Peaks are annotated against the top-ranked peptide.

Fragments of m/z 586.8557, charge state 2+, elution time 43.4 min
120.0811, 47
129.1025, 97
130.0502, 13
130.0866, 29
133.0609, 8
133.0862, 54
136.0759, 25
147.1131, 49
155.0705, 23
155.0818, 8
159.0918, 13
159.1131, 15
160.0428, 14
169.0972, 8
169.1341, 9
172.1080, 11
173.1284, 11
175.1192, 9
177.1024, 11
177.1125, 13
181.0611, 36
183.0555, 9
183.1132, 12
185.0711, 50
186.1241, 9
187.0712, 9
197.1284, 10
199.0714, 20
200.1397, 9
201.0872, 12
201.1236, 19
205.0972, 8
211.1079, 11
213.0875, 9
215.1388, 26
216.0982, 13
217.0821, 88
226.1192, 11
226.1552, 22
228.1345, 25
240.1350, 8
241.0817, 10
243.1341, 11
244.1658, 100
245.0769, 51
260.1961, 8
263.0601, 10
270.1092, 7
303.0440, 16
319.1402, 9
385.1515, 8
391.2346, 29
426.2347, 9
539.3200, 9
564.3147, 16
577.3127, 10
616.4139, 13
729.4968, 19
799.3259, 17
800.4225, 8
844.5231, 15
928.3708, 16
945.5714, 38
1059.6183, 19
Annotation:
ion	m/z
y(1)+	147.1131
y(2)+	260.1961
y(5)+	616.4139
y(6)+	729.4968
y(7)+	844.5231
y(8)+	945.5714
y(9)+	1059.6183
b(2)+	228.1345
b(7)+	800.4225
y(1)-H2O+	129.1025
y(1)-NH3+	130.0866
b(2)-NH3+	211.1079
a(2)+	200.1397
Likeliest peptide: INTDLSRILK (very strong)
Monoisotopic mass: 1171.6925 Da; Precursor error: +3.7 ppm; Matched intensity: 25%; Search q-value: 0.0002; Organism: Homo sapiens; Neutral mass: 1171.697 Da; Stretches of unproven order: S6-R7

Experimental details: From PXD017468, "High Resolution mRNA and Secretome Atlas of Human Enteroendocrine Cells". The material is from Homo sapiens. The sample: material: organoid conditioned medium; treatment: forskolin; dose: 10 µM; time: 24 h secretion after 5 days differentiation; extract: 10 kDa filtrate, endogenous peptides. Proteolysis was carried out with trypsin. Fragmentation by HCD; spectra measured on Q Exactive HF.